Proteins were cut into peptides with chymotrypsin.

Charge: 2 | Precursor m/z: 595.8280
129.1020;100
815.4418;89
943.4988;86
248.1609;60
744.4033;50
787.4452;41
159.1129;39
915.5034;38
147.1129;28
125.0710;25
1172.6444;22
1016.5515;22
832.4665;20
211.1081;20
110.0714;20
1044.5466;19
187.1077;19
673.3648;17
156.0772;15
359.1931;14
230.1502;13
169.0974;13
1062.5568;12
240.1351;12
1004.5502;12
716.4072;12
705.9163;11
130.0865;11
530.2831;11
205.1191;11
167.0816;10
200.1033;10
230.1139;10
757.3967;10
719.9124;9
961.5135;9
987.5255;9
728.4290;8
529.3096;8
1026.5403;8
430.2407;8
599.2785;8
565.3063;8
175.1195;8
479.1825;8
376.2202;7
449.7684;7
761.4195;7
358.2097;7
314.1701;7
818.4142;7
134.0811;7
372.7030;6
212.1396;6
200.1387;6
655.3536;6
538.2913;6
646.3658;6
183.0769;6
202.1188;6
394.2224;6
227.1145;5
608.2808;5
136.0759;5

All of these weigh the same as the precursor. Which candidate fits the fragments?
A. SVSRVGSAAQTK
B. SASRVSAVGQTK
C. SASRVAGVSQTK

A - SVSRVGSAAQTK. Tally of matched b and y ions: 14 for A, 6 for B and 6 for C.

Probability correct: 99%
Fragment assignments:
129.1020: y1-H2O+
130.0865: y1-NH3+
147.1129: y1+
159.1129: a2+
169.0974: b2-H2O+
187.1077: b2+
200.1033: internal AQ
202.1188: internal QT-CO
230.1139: internal QT
230.1502: y2-H2O+
248.1609: y2+
358.2097: y3-H2O+
359.1931: y3-NH3+
372.7030: b8++
376.2202: y3+
430.2407: b4+
529.3096: b5+
655.3536: b7-H2O+
673.3648: b7+
716.4072: a8+
744.4033: b8+
761.4195: y8+
787.4452: a9+
815.4418: b9+
915.5034: a10+
943.4988: b10+
987.5255: y10-NH3+
1004.5502: y10+
1016.5515: a11+
1026.5403: b11-H2O+
1044.5466: b11+